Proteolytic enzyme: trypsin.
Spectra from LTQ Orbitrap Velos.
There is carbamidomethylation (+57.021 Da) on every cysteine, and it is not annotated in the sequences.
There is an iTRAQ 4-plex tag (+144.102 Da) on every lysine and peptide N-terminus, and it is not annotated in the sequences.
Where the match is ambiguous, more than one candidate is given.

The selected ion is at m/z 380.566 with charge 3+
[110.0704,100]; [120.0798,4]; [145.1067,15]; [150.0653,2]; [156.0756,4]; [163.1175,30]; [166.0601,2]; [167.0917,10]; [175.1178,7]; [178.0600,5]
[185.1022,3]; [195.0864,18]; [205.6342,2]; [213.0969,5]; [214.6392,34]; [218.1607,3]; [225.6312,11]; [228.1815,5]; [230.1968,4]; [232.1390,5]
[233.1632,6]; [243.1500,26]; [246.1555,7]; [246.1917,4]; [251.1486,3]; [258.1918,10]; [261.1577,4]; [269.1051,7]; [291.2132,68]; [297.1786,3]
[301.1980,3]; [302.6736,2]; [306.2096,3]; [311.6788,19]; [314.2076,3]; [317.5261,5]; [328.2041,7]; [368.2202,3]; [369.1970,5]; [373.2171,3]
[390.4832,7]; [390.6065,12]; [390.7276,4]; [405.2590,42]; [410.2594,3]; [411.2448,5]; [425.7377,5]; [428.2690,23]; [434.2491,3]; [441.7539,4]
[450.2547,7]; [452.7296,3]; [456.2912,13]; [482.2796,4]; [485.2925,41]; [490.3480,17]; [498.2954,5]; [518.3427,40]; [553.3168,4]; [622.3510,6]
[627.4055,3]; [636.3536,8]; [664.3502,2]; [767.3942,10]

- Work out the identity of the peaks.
  291.2132 -> y1 +K; 428.2690 -> y2 +H; 214.6392 -> y2(2+); 485.2925 -> y3 +G; 243.1500 -> y3(2+); 622.3510 -> y4 +H; 311.6788 -> y4(2+); 368.2202 -> y5(2+) +I; 441.7539 -> y6(2+) +F; 258.1918 -> b1 +I; 405.2590 -> b2 +F; 518.3427 -> b3 +I; 328.2041 -> b4(2+) +H; 410.2594 -> y2-H2O; 411.2448 -> y2-NH3; 230.1968 -> a1; 490.3480 -> a3; 167.0917 -> internal-HG-CO; 195.0864 -> internal-HG; 233.1632 -> internal-FI-CO; 251.1486 -> internal-IH; 261.1577 -> internal-FI; 110.0704 -> immonium H; 120.0798 -> immonium F; 145.1067 -> intact tag

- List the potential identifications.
  1. IFIHGHK, probability 0.99

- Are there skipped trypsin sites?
  Zero missed sites.

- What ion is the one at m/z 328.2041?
  m/z 328.2041 = b4(2+); the first 4 residues (IFIH), charge 2+.

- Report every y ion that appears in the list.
  y1, y2, y3, y4, y5 and y6.